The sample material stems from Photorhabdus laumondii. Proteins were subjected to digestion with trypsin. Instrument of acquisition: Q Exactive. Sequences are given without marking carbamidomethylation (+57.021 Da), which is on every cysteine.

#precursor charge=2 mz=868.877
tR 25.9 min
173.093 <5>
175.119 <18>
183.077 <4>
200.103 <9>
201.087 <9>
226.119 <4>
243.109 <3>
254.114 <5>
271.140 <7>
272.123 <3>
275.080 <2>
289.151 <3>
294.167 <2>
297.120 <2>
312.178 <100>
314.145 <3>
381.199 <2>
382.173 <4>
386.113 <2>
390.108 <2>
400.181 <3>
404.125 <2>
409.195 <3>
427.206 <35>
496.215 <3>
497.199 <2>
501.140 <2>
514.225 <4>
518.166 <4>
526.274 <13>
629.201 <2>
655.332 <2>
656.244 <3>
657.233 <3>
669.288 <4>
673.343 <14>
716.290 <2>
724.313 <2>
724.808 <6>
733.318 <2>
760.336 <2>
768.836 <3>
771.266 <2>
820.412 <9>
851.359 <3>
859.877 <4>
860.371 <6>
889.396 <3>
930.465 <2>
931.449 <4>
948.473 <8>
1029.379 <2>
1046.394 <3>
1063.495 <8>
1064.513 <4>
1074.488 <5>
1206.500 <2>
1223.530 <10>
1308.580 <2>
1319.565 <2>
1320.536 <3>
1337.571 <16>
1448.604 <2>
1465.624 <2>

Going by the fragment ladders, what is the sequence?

Since the precursor at m/z 868.877 has charge 2+, its neutral mass is 1735.739 Da.

y ladder (C-terminus first), start = water + proton (19.018):
y1 175.119: +156.101 = R
y2 312.178: +137.059 = H
y3 427.206: +115.028 = tentatively D
y4 526.274: +99.068 = V
y5 673.343: +147.069 = F
y6 820.412: +147.069 = F
y7 948.473: +128.061 = Q
y8 1063.495: +115.022 = D
y9 1223.530: +160.035 = C(+57.02)
y10 1337.571: +114.041 = N
y11 1465.624: +128.053 = Q
Mass difference, last y ion to MH+: 271.12 = perhaps D + R (order unknown)

b series, read from the N-terminus, beginning at a proton (1.007):
b2 201.087: +200.080 = perhaps A + E (order unknown)
b3 272.123: +71.036 = A
b4 400.181: +128.058 = Q
b5 514.225: +114.044 = N

These steps get as far as [gap 200.080]AQNCDQFFV[gap 115.028]HR, leaving the gaps open.

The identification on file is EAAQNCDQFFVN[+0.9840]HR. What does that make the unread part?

The gap of 200.080 is EA, calculated 200.080.
The gap of 115.028 is N[+0.9840], calculated 115.027.
Its calculated mass is 1735.737 Da, and the precursor gives 1735.739.

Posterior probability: 0.99
Assignments:
312.178 → y2
427.206 → y3
175.119 → y1
1337.571 → y10
673.343 → y5
526.274 → y4
1223.530 → y9
200.103 → internal AQ
820.412 → y6
201.087 → b2
1063.495 → y8
948.473 → y7
271.140 → internal AAQ
860.371 → parent-NH3^2+
724.808 → y11-NH3^2+
254.114 → b3-H2O
173.093 → a2
183.077 → b2-H2O
1064.513 → y8 M+1
859.877 → parent-H2O^2+
518.166 → internal QNCD
931.449 → y7-NH3
514.225 → b5
669.288 → y10^2+
382.173 → b4-H2O
272.123 → b3
1046.394 → b9-H2O
1320.536 → y10-NH3
409.195 → y3-H2O
400.181 → b4
768.836 → y12^2+
496.215 → b5-H2O
656.244 → b6-H2O
243.109 → internal QN
657.233 → b6-NH3
314.145 → internal AQN
497.199 → b5-NH3
294.167 → y2-H2O
724.313 → y11-H2O^2+
1319.565 → y10-H2O
771.266 → b7-H2O
1448.604 → y11-NH3
275.080 → internal NC
733.318 → y11^2+
1206.500 → y9-NH3
1465.624 → y11
390.108 → internal NCD
404.125 → internal CDQ